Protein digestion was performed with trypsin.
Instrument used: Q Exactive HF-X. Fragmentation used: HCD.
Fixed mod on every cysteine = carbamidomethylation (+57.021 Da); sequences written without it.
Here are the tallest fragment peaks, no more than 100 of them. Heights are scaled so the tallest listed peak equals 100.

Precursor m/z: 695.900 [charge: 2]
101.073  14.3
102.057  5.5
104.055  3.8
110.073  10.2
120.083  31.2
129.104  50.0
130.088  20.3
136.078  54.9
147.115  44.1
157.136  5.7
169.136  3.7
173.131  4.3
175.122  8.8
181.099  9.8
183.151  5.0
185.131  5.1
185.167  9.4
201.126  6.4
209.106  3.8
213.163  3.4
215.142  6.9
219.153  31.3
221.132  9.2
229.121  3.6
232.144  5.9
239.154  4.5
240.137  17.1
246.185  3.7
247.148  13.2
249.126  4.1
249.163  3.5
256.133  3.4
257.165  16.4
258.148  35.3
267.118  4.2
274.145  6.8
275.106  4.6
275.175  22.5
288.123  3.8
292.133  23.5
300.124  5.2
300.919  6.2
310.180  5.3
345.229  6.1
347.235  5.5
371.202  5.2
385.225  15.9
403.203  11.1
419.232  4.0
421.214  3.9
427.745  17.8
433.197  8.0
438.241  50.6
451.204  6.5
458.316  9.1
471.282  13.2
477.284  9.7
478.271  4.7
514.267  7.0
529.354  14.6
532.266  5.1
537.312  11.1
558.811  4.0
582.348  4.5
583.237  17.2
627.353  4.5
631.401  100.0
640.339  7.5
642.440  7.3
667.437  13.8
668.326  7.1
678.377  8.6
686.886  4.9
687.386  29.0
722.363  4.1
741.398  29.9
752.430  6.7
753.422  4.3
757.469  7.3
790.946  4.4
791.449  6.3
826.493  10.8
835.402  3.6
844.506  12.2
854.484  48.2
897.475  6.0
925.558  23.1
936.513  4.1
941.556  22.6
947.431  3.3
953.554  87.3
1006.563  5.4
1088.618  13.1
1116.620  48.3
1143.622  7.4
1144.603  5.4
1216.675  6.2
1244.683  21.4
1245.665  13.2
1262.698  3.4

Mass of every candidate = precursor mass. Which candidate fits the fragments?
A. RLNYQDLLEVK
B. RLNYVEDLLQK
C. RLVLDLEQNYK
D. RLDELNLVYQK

D

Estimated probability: 99%
Peak identities: 101.073 imm Q, 102.057 imm E, 129.104 y1-H2O+, 130.088 y1-NH3+, 136.078 imm Y, 147.115 y1+, 185.167 int LV-CO, 201.126 int LD-CO, 213.163 int LV, 229.121 int LD, 257.165 y2-H2O+, 258.148 y2-NH3+, 275.175 y2+, 292.133 int YQ, 371.202 b6++, 385.225 b3+, 419.232 b7-NH3++, 421.214 y3-NH3+, 427.745 b7++, 438.241 y3+, 477.284 b8++, 514.267 b4+, 537.312 y4+, 558.811 b9++, 627.353 b5+, 686.886 prec-H2O++, 687.386 prec-NH3++, 741.398 b6+, 826.493 a7+, 854.484 b7+, 925.558 a8+, 953.554 b8+, 1006.563 y8+, 1088.618 a9+, 1116.620 b9+, 1216.675 y10-H2O+, 1244.683 b10+